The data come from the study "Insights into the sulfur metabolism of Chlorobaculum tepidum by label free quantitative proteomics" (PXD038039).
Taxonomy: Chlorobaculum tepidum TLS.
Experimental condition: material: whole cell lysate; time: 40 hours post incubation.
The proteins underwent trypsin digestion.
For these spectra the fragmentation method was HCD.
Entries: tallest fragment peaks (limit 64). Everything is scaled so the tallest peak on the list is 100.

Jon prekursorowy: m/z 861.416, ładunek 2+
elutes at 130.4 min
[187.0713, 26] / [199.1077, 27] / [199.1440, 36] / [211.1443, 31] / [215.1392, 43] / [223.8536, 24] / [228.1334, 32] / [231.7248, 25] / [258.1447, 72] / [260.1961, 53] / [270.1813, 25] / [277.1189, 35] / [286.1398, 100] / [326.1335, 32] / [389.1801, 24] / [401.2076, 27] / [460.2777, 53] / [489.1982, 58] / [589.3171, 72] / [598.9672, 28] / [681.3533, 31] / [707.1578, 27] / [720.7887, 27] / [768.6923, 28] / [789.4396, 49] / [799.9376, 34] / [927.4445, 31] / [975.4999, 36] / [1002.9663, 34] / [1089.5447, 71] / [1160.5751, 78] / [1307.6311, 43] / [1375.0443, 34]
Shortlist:
1. DGIEFANGESIEAELK: 99%
Elemental formula: C74H116N18O29
Calculated mass: 1720.8156 Da
Protein match: Sulfide-quinone reductase, putative (CT0876, Q8KE17)
Position in protein: 255-270
Protein's organism: Chlorobaculum tepidum
Order not shown by the fragments: D1-I3, G8-E9, S10-I11, A13-E14, L15-K16
What each peak is: 286.1398 b3+, 1160.5751 y11+, 589.3171 y5+, 258.1447 a3+, 1089.5447 y10+, 460.2777 y4+, 260.1961 y2+, 789.4396 y7+, 1307.6311 y12+, 975.4999 y9+, 277.1189 internal EF, 187.0713 internal GE